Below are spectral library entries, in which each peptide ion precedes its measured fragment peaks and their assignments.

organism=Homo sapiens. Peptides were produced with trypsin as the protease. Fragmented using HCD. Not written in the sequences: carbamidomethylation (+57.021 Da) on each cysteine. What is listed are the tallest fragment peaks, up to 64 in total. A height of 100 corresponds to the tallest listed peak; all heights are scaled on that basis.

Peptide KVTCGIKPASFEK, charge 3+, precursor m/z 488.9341
119.082:4;
120.081:18 imm(F);
129.102:100 y_1-H2O;
130.086:15 y_1-NH3;
141.102:5 internal-PA-CO;
147.113:19 y_1;
169.097:5 internal-PA;
175.119:6;
183.149:9;
200.140:3;
200.176:3 a_2;
201.124:3 internal-VT;
207.113:4 internal-SF-CO;
211.144:4 b_2-NH3;
218.059:5 internal-CG;
228.098:5;
228.134:7;
235.108:3 internal-SF;
238.119:4 internal-PAS-H2O;
240.134:3;
242.186:3 internal-IK;
256.129:9 internal-PAS;
258.144:8 y_2-H2O;
260.196:7;
262.085:7 internal-TC;
276.155:7 y_2;
283.144:3;
288.204:6;
303.148:4;
319.107:15 internal-TCG;
331.143:8 internal-CGI;
339.676:11 y_6²⁺;
342.222:4;
375.202:5;
403.199:5 internal-PASF;
404.195:9;
418.176:3 internal-VTCG;
423.223:5 y_3;
432.190:10 internal-TCGI;
471.299:4;
492.245:3 y_4-H2O;
510.256:15 y_4;
529.244:5 b_5-NH3;
531.292:4;
532.241:8 internal-PASFE;
546.270:5 b_5;
568.790:7 y_10²⁺;
581.292:11 y_5;
614.331:3;
619.316:11 y_11²⁺;
630.281:3;
631.362:8 a_6;
632.355:3;
642.323:4 b_6-NH3;
659.352:9 b_6;
660.332:6 y_6-H2O;
668.849:8 y_12²⁺;
678.345:47 y_6;
701.320:4;
787.443:3 b_7;
788.426:3 y_7-H2O;
806.441:8 y_7;
976.549:7 y_9;
1136.572:4 y_10
Estimated probability: 0.99